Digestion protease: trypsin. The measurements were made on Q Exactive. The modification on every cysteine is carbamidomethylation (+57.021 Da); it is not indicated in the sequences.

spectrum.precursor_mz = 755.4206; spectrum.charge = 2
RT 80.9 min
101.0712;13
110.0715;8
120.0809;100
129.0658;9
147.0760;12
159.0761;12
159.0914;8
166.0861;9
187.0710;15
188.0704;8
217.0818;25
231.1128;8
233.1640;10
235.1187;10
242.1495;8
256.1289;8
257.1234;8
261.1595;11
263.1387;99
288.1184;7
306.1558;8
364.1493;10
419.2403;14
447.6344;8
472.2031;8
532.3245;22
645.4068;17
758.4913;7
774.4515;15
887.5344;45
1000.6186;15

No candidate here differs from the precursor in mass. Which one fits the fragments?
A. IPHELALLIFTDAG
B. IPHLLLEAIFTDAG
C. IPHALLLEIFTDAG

Final answer: C, IPHALLLEIFTDAG. Matched b and y ion counts: 4 for A, 3 for B and 7 for C.

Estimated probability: 99%
What each peak is:
| m/z | ion |
|---|---|
| 110.0715 | imm H |
| 120.0809 | imm F |
| 129.0658 | y2-H2O |
| 147.0760 | y2 |
| 159.0761 | int DA-CO |
| 187.0710 | int DA |
| 217.0818 | int TD |
| 233.1640 | int IF-CO |
| 235.1187 | int PH |
| 261.1595 | int IF |
| 288.1184 | int TDA |
| 306.1558 | int PHA |
| 364.1493 | int FTD |
| 419.2403 | b4 |
| 532.3245 | b5 |
| 645.4068 | b6 |
| 758.4913 | b7 |
| 887.5344 | b8 |
| 1000.6186 | b9 |